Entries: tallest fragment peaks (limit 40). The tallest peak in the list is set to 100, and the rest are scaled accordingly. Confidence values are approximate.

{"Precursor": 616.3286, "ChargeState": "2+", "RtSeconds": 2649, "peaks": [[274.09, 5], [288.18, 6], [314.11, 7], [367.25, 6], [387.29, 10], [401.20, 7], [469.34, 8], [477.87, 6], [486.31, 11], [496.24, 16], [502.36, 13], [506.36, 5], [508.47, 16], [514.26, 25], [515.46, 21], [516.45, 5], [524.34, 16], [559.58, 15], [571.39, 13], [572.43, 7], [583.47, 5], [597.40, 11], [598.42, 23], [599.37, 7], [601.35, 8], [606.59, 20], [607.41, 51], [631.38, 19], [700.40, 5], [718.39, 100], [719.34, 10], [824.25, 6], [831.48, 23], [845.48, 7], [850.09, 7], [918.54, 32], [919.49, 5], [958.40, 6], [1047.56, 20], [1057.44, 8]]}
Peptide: LAESLSEDLVR - high, 99%
Mods: none
Chemical formula: C52H90N14O20
Monoisotopic mass: 1230.6456 Da
Intensity explained: 69%
Bonds covered: 9 of 10
Measured neutral mass: 1230.643 Da
Peak annotations: 718.39 (y_6), 607.41 (prec-18(2+)), 918.54 (y_8), 514.26 (b_5), 831.48 (y_7), 1047.56 (y_9), 631.38 (y_5), 524.34 (y_9(2+)), 496.24 (b_5-18), 502.36 (y_4), 486.31 (a_5), 387.29 (y_3), 719.34 (y_6 M+1), 1057.44 (b_10), 601.35 (b_6), 845.48 (b_8), 401.20 (b_4), 314.11 (b_3), 958.40 (b_9), 274.09 (y_2), 583.47 (b_6-18), 919.49 (y_8 M+1), 700.40 (y_6-18)

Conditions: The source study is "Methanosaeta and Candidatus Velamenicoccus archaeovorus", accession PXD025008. Experimental condition: run type: fraction series; organism: Methanosaeta and Candidatus Velamenicoccus archaeovorus (enrichment culture); material: cells; medium: methanogenic medium with limonene as carbon source; fraction: gel slice 10. Digestion enzyme: trypsin. The spectra come from LTQ Orbitrap Velos, and fragmentation was by CID. MS2 resolution: low (0.5 m/z tolerance).